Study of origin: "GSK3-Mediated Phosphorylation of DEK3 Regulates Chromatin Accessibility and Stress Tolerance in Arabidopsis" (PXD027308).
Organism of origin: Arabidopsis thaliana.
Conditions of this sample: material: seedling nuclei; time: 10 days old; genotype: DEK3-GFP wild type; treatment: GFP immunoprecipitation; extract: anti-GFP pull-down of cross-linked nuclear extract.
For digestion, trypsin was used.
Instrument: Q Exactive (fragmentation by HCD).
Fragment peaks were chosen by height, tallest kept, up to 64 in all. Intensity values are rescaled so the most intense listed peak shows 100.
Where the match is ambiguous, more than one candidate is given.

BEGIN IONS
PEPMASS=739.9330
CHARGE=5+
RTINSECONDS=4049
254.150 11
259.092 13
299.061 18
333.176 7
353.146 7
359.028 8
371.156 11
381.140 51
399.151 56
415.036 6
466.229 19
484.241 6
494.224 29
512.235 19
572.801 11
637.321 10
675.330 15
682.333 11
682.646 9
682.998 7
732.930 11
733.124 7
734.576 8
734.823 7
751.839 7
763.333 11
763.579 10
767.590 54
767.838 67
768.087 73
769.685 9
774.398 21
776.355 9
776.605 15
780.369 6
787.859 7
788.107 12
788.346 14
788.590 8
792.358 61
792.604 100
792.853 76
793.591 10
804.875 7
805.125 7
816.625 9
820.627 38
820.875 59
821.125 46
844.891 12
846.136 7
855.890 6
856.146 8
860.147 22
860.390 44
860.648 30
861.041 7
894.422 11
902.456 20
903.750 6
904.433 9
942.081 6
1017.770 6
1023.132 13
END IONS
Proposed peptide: EEGTLVDEDKGTDM(ox)DEKVENGDENKQVENVEGK
Probability: 90%
Competing matches: none close
Modifications: oxidation on M14; Calculated monoisotopic mass: 3694.6276 Da; Precursor error: +0.3 ppm; Matched intensity: 17%; Bond coverage: 12 of 32; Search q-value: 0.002; Precursor neutral mass: 3694.629 Da; Residues whose order the peaks leave open: G3-D13, M14-D15, E16-K17, N20-D22, N24-K25, E28-V30, E31-K33
Identified fragments: 333.176 [y3+] | 675.330 [y6+] | 774.398 [y7+] | 902.456 [y8+] | 572.801 [y10++] | 637.321 [y11++] | 780.369 [y14++] | 844.891 [y15++] | 894.422 [y16++] | 682.333 [y18+++] | 769.685 [y20+++] | 259.092 [b2+] | 399.151 [b4-H2O+] | 512.235 [b5-H2O+]